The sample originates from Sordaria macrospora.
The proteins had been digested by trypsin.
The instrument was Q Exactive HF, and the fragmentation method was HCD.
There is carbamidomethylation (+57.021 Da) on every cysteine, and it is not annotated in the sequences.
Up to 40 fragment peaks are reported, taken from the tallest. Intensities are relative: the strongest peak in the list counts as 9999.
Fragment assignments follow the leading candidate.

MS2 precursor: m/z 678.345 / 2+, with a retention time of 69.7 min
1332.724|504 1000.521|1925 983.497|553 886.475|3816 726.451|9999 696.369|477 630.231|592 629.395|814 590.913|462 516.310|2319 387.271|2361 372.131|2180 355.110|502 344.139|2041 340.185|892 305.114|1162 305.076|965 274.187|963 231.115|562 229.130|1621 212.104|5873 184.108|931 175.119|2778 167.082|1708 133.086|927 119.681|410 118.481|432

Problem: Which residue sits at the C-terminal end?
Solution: It is arginine (R).

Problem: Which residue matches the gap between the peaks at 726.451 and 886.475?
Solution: They sit 160.024 apart, and that matches cysteine (C) with carbamidomethylation (residue mass 160.031).

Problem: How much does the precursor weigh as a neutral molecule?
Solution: The expression (m/z − 1.00728) × 2 evaluates to 1354.675 Da.

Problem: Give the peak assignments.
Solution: 175.119 y(1); 184.108 internal-PN-CO; 212.104 internal-PN; 231.115 a(2); 274.187 y(2); 340.185 internal-PIE; 372.131 internal-PNC; 387.271 y(3); 516.310 y(4); 629.395 y(5); 630.231 b(5); 726.451 y(6); 886.475 y(7); 983.497 y(8)-NH3; 1000.521 y(8)

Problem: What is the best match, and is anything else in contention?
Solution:
1) (pyro)-QFPNCPIEIVR, probability 0.99

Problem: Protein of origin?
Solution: RNA helicase (SMACR_04342, A0A8S9A3V3), residues 1182 to 1192.

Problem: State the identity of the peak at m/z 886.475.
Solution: mz=886.475; ion=y(7); description=the last 7 residues (CPIEIVR), charge 1+